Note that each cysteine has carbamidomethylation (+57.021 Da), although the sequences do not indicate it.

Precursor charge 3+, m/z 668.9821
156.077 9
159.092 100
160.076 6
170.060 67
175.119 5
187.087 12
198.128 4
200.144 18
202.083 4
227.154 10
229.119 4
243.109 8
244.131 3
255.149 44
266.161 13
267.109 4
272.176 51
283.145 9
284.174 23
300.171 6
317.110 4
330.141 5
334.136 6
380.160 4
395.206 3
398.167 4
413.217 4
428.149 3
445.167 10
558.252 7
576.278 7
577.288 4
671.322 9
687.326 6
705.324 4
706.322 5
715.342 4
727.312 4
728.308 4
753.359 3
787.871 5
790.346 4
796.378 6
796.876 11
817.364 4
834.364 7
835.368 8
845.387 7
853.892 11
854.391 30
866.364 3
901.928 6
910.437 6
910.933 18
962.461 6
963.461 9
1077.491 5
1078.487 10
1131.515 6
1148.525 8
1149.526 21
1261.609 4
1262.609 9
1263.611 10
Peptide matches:
#1 WLDSNQLADKEEYEHK - 0.99
PTMs: none
Calculated mass: 2003.9225 Da
Bonds covered: 10 of 15
From protein: Heat shock 70 kDa protein cognate 4 (BmHSC70-4, Q8N0P2)
Organism: Bombyx mori
Ions assigned:
| m/z | ion |
|---|---|
| 284.174 | y2 |
| 413.217 | y3 |
| 576.278 | y4 |
| 705.324 | y5 |
| 834.364 | y6 |
| 962.461 | y7 |
| 1077.491 | y8 |
| 1148.525 | y9 |
| 1261.609 | y10 |
| 300.171 | b2 |
| 715.342 | b12(2+) |
| 796.876 | b13(2+) |
| 266.161 | y2-H2O |
| 395.206 | y3-H2O |
| 1131.515 | y9-NH3 |
| 727.312 | b6-NH3 |
| 910.437 | b8-H2O |
| 577.288 | b10-H2O(2+) |
| 706.322 | b12-H2O(2+) |
| 787.871 | b13-H2O(2+) |
| 272.176 | a2 |
| 317.110 | internal DSN |
| 330.141 | internal SNQ |
| 445.167 | internal DSNQ |
| 159.092 | imm(W) |

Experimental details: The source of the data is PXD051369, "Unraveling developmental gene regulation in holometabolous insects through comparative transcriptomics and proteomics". Sample from Bombyx mori. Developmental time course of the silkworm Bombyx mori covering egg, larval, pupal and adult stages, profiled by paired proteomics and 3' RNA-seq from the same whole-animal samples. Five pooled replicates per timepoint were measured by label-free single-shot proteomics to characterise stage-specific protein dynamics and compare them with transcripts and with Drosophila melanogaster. The sample: material: whole animal; time: egg, freshly laid (white); stage: egg. Digested with trypsin. These are HCD spectra acquired on Orbitrap Exploris 480.